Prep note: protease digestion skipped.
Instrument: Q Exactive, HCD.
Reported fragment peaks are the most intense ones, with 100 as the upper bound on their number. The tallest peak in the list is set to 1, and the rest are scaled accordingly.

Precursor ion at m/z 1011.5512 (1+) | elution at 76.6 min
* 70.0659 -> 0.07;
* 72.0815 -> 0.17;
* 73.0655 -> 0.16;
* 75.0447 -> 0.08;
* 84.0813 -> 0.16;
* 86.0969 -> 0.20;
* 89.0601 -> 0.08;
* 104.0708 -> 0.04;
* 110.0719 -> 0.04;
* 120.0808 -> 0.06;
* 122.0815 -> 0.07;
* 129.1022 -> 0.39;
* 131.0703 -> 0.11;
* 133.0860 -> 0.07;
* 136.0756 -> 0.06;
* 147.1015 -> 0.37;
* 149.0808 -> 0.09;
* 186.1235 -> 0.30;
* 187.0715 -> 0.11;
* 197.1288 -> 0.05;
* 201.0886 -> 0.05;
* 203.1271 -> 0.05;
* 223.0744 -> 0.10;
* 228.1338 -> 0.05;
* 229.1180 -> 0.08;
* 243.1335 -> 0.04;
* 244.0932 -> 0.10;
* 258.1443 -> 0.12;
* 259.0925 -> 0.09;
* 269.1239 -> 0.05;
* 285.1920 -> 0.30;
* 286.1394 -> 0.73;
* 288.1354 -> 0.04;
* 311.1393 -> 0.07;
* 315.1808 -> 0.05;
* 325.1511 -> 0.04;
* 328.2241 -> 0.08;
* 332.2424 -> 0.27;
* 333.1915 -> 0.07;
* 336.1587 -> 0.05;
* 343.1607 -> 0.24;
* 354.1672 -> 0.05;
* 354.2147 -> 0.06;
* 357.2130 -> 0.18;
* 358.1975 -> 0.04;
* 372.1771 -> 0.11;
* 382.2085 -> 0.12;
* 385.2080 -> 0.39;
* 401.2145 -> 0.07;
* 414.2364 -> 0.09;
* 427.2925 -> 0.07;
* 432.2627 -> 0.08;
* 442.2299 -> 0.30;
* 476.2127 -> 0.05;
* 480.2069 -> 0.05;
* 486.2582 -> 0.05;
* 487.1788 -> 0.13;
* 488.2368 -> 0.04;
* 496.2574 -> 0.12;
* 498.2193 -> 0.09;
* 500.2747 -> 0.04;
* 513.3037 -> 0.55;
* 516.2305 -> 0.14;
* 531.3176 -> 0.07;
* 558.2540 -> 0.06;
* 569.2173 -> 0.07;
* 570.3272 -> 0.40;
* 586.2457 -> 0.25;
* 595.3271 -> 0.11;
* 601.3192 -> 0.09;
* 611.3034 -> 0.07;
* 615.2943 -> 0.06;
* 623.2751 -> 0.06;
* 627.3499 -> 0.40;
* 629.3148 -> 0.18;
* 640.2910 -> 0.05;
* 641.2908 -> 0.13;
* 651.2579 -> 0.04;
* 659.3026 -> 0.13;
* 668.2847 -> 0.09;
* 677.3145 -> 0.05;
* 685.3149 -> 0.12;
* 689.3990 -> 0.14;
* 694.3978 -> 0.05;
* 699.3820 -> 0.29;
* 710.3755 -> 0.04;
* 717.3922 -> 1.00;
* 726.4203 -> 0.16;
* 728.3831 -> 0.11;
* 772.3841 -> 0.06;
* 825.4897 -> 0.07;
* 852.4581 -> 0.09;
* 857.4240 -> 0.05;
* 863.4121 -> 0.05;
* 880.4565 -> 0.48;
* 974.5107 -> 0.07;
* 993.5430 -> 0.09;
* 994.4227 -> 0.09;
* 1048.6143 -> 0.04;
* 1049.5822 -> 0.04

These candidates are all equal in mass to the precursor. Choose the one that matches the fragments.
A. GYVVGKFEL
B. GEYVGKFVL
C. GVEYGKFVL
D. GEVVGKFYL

Selected: D, GEVVGKFYL. The counts of b and y ions that match are 1 for A, 3 for B, 3 for C and 10 for D.

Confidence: 99%
Fragment matches:
* 627.3499 = y5
* 726.4203 = y6
* 825.4897 = y7
* 187.0715 = b2
* 286.1394 = b3
* 385.2080 = b4
* 442.2299 = b5
* 570.3272 = b6
* 717.3922 = b7
* 880.4565 = b8
* 699.3820 = b7-18
* 258.1443 = a3
* 357.2130 = a4
* 414.2364 = a5
* 689.3990 = a7
* 852.4581 = a8
* 993.5430 = precursor-18
* 285.1920 = internal VGK
* 333.1915 = internal GKF
* 432.2627 = internal VGKF
* 496.2574 = internal GKFY
* 72.0815 = imm V
* 84.0813 = imm K-17
* 86.0969 = imm L/I
* 120.0808 = imm F
* 136.0756 = imm Y